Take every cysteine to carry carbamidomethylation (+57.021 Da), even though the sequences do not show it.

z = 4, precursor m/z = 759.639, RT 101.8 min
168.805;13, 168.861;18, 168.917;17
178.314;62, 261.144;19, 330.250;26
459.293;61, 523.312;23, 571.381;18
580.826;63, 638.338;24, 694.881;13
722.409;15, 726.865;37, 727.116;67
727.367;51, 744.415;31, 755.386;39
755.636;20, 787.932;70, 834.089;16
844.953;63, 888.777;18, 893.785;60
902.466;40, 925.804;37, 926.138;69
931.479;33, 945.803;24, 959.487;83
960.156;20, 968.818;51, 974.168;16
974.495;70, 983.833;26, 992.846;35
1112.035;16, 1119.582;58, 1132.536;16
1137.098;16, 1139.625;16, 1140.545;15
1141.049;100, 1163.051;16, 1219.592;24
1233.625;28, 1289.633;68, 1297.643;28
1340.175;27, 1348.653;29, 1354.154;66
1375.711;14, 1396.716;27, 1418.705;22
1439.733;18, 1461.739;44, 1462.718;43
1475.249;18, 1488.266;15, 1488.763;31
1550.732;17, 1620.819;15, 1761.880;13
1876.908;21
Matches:
#1 AIKERIGYPDDIVSNDNKLNNEYLEL (confident, 99%)
Mods: none
Formula: C133H211N35O46
Monoisotopic mass: 3034.5247 Da
Share of listed intensity explained: 63%
Cleavages seen: 18 of 25
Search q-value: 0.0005
Protein: Neprilysin (MME, P08473)
Residues: 475-500
Precursor neutral mass: 3034.527 Da
Identified fragments: 261.144 [y2], 330.250 [c3], 459.293 [c4], 523.312 [c9 2+], 580.826 [c10 2+], 638.338 [c11 2+], 694.881 [c12 2+], 744.415 [c13 2+], 755.386 [prec-NH3 4+], 755.636 [prec-NH3 4+ iso1], 787.932 [c14 2+], 844.953 [c15 2+], 893.785 [c23 3+], 902.466 [c16 2+], 925.804 [b24 3+], 926.138 [b24 3+ iso1], 931.479 [c24 3+], 945.803 [z24 3+], 959.487 [c17 2+], 968.818 [b25 3+], 974.495 [c25 3+], 1119.582 [z9], 1137.098 [c20 2+], 1163.051 [y20 2+], 1219.592 [y21 2+], 1233.625 [z10], 1289.633 [z22 2+], 1297.643 [y22 2+], 1340.175 [c23 2+], 1348.653 [z11], 1354.154 [z23 2+], 1396.716 [c24 2+], 1550.732 [z13+H], 1761.880 [z15], 1876.908 [z16]

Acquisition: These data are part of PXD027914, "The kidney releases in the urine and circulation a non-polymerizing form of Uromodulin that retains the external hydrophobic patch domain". Source species: Homo sapiens. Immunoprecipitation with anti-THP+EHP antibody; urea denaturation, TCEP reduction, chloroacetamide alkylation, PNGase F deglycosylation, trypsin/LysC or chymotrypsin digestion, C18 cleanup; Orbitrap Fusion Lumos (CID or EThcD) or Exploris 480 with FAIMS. Digestion protease: chymotrypsin. Fragmentation mode: EThcD.